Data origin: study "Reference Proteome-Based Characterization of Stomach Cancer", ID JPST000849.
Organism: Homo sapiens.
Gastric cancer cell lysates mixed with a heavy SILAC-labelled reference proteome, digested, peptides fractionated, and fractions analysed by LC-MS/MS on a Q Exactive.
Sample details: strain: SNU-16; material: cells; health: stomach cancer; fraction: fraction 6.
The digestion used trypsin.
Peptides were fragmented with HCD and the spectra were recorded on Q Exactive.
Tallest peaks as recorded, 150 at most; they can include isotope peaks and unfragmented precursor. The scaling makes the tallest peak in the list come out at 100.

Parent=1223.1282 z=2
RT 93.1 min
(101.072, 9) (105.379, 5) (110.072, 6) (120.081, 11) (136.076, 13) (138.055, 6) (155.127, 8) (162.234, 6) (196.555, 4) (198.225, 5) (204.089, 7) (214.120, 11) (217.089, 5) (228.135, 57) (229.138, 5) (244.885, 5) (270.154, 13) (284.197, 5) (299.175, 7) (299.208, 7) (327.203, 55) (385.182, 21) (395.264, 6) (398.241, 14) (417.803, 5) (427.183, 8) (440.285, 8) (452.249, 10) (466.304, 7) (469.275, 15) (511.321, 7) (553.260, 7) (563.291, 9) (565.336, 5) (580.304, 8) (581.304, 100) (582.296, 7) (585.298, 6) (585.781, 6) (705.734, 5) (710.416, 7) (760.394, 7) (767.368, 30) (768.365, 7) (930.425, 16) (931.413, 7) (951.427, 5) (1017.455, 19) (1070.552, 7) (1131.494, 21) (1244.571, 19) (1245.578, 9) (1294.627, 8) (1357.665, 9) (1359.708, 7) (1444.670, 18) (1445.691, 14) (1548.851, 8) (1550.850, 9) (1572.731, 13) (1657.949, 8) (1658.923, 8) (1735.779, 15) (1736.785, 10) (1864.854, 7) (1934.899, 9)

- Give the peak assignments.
  155.13 y1+ +K[+8.0142]
270.15 y2+ +D
385.18 y3+ +D
581.30 y5+ +PV
767.37 y7+ +GE
930.43 y8+ +Y
1017.46 y9+ +S
1131.49 y10+ +N
1244.57 y11+ +L
1357.67 y12+ +L
1444.67 y13+ +S
1572.73 y14+ +Q
1934.90 y17+ +AQY
228.14 b2+ +IN
327.20 b3+ +V
440.29 b4+ +L
511.32 b5+ +A
710.42 b7+ +AQ
563.29 y5-H2O+
565.34 b6-NH3+
1070.55 b10-H2O+
299.21 a3+
214.12 int. NV
284.20 int. VLA
398.24 int. NVLA
427.18 int. PVDD
101.07 Q immonium
136.08 Y immonium
229.14 b2+ 13C
768.37 y7+ 13C
1245.58 y11+ 13C

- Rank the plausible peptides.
  1. INVLAAQYQSLLNSYGEPVDDK[+8.0142] | 0.99

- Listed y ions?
  y1, y2, y3, y5, y7, y8, y9, y10, y11, y12, y13, y14 and y17.

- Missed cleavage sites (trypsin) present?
  None.

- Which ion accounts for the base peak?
  m/z 581.304: y5+, the last 5 residues (PVDDK), charge 1+.

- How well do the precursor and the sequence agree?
  The calculated m/z equals 1223.1230; accordingly, the error equals +4.2 ppm.